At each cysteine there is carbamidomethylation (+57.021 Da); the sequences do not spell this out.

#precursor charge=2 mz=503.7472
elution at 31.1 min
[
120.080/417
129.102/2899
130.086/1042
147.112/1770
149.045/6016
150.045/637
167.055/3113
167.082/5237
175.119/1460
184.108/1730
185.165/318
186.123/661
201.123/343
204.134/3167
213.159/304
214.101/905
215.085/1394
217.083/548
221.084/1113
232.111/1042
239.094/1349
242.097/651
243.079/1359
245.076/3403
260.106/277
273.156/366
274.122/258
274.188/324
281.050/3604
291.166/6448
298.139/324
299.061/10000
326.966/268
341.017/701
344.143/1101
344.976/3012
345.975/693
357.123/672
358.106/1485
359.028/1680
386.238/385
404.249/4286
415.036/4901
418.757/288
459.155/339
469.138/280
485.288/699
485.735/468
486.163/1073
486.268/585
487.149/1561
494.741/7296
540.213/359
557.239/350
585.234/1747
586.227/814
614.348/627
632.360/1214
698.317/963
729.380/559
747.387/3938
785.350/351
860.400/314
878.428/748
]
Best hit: QMDEVLSGK
Reliability: 0.99
Chemical formula: C41H71N11O16S; Theoretical neutral mass: 1005.4801 Da; Protein's organism: Dicentrarchus labrax; Residues whose order the peaks leave open: E4-V5
Fragment ions: 147.112 y1 | 204.134 y2 | 291.166 y3 | 404.249 y4 | 632.360 y6 | 747.387 y7 | 878.428 y8 | 260.106 b2 | 129.102 y1-H2O | 130.086 y1-NH3 | 186.123 y2-H2O | 273.156 y3-H2O | 386.238 y4-H2O | 614.348 y6-H2O | 729.380 y7-H2O | 242.097 b2-H2O | 243.079 b2-NH3 | 357.123 b3-H2O | 358.106 b3-NH3 | 486.163 b4-H2O | 487.149 b4-NH3 | 585.234 b5-H2O | 698.317 b6-H2O | 785.350 b7-H2O | 232.111 a2 | 494.741 precursor-H2O++ | 185.165 VL-CO internal | 201.123 LS internal | 213.159 VL internal | 217.083 DE-CO internal | 245.076 DE internal | 344.143 DEV internal

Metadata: The sample was sourced from Dicentrarchus labrax. The sample: material: blood serum. Peptides were produced with trypsin as the protease. The experiment used Orbitrap Exploris 480 as its mass spectrometer.